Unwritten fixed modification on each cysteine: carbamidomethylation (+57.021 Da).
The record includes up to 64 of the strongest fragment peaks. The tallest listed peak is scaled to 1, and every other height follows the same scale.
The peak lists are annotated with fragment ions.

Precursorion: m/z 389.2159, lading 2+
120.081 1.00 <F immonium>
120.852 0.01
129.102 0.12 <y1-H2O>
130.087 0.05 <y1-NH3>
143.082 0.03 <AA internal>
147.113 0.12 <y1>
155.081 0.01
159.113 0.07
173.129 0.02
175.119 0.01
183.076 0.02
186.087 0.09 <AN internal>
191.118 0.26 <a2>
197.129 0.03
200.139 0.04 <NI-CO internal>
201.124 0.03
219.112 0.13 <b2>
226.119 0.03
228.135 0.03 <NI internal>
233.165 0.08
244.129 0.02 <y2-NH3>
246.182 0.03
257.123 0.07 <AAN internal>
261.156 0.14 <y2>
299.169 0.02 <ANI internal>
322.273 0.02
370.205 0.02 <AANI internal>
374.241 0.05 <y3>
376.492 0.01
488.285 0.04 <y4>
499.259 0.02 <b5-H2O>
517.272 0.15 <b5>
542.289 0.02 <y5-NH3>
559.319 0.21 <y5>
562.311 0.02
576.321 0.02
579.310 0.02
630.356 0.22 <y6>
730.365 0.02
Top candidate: FAANINK
Estimated confidence: near certain
Modified residues: none
Chemical formula: C35H56N10O10
Theoretical neutral mass: 776.4181 Da
Mass error: -1.1 ppm
Bonds covered: 6 of 6
Observed mass: 776.417 Da
Residues the ladder does not order: none

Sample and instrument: The study covers Homo sapiens and Mus musculus. Recorded for this sample: strain: C57BL/6; material: cerebellum; genotype: Sacs knockout; extract: whole tissue lysate (8 M urea); method: Orbitrap Exploris 480. Protein cleavage by trypsin. The method of fragmentation was HCD.